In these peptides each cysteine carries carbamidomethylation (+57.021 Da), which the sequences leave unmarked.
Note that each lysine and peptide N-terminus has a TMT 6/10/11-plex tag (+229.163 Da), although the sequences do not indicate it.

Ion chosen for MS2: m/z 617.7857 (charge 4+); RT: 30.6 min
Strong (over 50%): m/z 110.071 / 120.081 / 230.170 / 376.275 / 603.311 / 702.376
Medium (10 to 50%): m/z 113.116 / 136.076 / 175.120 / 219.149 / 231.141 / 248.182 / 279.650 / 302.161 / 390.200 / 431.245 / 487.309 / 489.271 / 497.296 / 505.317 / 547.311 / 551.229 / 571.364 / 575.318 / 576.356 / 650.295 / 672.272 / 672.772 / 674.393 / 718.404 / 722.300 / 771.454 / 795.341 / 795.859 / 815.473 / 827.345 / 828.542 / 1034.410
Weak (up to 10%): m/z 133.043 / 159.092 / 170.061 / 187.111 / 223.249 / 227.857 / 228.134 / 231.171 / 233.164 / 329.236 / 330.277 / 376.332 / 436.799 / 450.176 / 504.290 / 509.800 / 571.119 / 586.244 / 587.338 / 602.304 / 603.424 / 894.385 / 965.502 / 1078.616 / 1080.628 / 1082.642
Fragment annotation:
175.120  y1 +R
450.176  y3 +CD
551.229  y4 +T
650.295  y5 +V
827.345  y14++
390.200  b1 +C
489.271  b2 +V
603.311  b3 +N
702.376  b4 +V
815.473  b5 +I
795.341  y14-CH4SO++
575.318  a3
110.071  imm. H
120.081  imm. F
133.043  imm. C(cam)
230.170  cleaved tag
Proposed peptide: CVNVIFVGDHGM[+15.9949]EDVTCDR
How sure: almost certain
Modified residues: oxidation on M12 | Elemental formula: C99[13C]4H163N28[15N]O35S3 | Calculated mass: 2467.1133 Da | Explained intensity: 48% | Backbone bonds with an ion: 9 of 18 | Neutral mass: 2467.114 Da | Stretches of unproven order: F6-D14, C17-D18

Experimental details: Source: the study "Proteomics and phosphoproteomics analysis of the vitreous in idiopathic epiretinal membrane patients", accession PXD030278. Sample species: Homo sapiens. Conditions of this sample: material: vitreous humor. Proteins were proteolysed with trypsin. These are HCD spectra acquired on Orbitrap Exploris 480.